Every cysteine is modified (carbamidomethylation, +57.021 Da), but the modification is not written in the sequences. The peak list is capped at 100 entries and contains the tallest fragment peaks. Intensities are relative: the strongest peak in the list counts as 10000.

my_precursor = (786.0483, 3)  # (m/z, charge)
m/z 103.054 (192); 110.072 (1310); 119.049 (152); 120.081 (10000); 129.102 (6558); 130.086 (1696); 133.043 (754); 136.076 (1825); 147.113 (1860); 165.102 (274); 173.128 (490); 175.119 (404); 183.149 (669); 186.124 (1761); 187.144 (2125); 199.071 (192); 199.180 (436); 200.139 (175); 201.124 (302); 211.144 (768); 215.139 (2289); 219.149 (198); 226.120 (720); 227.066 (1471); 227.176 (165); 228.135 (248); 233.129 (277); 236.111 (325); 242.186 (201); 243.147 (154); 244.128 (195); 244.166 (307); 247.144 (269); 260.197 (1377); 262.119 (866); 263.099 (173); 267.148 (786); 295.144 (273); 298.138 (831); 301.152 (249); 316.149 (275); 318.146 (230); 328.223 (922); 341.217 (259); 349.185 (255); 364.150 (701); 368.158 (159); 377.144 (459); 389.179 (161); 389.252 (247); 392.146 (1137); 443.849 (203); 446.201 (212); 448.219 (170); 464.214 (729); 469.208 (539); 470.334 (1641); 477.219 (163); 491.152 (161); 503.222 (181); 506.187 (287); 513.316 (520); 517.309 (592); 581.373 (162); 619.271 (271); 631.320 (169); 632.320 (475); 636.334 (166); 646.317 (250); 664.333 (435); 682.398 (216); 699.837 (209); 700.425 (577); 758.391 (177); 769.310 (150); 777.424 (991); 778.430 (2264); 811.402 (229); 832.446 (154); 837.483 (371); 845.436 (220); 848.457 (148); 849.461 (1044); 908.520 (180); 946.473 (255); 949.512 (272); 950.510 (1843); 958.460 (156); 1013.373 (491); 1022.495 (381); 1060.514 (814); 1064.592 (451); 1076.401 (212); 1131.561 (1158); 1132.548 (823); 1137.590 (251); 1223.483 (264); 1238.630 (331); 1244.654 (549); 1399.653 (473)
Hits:
* YGKDTVFFCTNDAHTEPLLK	0.99
Elemental formula: C106H158N26O33S
Mass error: +1.1 ppm
Cleavages seen: 14 of 19
Protein: DUF3798 domain-containing protein (FUT82_04205, A0A0B7GZD5)
Measured neutral mass: 2355.123 Da
Identified fragments: 110.072 -> H immonium | 120.081 -> F immonium | 129.102 -> y1-H2O | 130.086 -> y1-NH3 | 133.043 -> C(cam) immonium | 136.076 -> Y immonium | 147.113 -> y1 | 187.144 -> y3++ | 242.186 -> y2-H2O | 260.197 -> y2 | 298.138 -> DTV-H2O internal | 301.152 -> GKD internal | 316.149 -> DTV internal | 349.185 -> b3 | 368.158 -> HTE internal | 446.201 -> b4-H2O | 464.214 -> b4 | 470.334 -> y4 | 491.152 -> CTND internal | 636.334 -> a6 | 646.317 -> b6-H2O | 664.333 -> b6 | 699.837 -> y12++ | 700.425 -> y6 | 811.402 -> b7 | 837.483 -> y7 | 908.520 -> y8 | 958.460 -> b8 | 1137.590 -> y10 | 1238.630 -> y11
Probably co-isolated: TILIANTSNMPVAAR (2+), giving 175.119 -> y1 | 215.139 -> b2 | 328.223 -> b3 | 513.316 -> y5 | 946.473 -> y9 | 1060.514 -> y10 | 1131.561 -> y11

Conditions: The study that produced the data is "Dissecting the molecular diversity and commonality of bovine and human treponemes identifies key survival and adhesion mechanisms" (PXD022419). Conditions of this sample: material: cell pellet. For digestion, trypsin was used. Spectra were acquired on Q Exactive.